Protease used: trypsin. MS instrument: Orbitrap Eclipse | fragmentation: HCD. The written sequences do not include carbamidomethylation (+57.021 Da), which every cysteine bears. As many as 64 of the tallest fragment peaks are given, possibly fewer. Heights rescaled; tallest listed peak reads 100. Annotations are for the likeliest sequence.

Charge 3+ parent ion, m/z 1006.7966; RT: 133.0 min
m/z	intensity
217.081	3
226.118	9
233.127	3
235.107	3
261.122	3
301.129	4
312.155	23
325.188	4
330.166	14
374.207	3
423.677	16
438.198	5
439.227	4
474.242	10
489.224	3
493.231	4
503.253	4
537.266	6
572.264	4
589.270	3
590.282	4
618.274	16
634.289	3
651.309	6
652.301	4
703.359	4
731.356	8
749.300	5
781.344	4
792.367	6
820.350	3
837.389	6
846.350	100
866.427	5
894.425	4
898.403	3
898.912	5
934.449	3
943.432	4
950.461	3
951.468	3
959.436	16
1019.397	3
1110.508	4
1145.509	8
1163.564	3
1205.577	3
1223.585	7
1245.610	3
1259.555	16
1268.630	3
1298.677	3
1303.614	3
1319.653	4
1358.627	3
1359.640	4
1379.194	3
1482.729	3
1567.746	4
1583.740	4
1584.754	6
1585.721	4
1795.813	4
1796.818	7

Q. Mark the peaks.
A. [(474.242, "y4"), (589.270, "y5 +D"), (749.300, "y6 +C"), (846.350, "y7 +P"), (423.677, "y7²⁺"), (959.436, "y8 +I"), (1145.509, "y9 +W"), (1259.555, "y10 +N"), (1358.627, "y11 +V"), (1583.740, "y13 +PQ"), (792.367, "y13²⁺"), (1795.813, "y15 +PD"), (898.403, "y15²⁺"), (217.081, "b2 +DT"), (330.166, "b3 +I"), (493.231, "b4 +Y"), (590.282, "b5 +P"), (866.427, "b7 +YL"), (1110.508, "b9 +ED"), (1223.585, "b10 +I"), (312.155, "b3-H2O"), (572.264, "b5-H2O"), (1205.577, "b10-H2O"), (226.118, "internal-PQ"), (233.127, "internal-YP-CO"), (261.122, "internal-YP"), (301.129, "internal-NW"), (325.188, "internal-PQV"), (374.207, "internal-IYP"), (438.198, "internal-PDPQ"), (439.227, "internal-PQVN"), (503.253, "internal-PYLE"), (537.266, "internal-PDPQV"), (618.274, "internal-PYLED"), (651.309, "internal-PDPQVN"), (731.356, "internal-PYLEDI"), (898.912, "y15²⁺+i"), (1359.640, "y11+i"), (1584.754, "y13+i"), (1796.818, "y15+i")]

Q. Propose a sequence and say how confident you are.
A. DTIYPYLEDIPDPQVNWIPCDNANR
Estimated probability: 99%

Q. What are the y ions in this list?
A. y4, y5, y6, y7, y8, y9, y10, y11, y13 and y15.

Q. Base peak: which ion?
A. At m/z 846.350 the ion is y7, which denotes the last 7 residues (PCDNANR), charge 1+.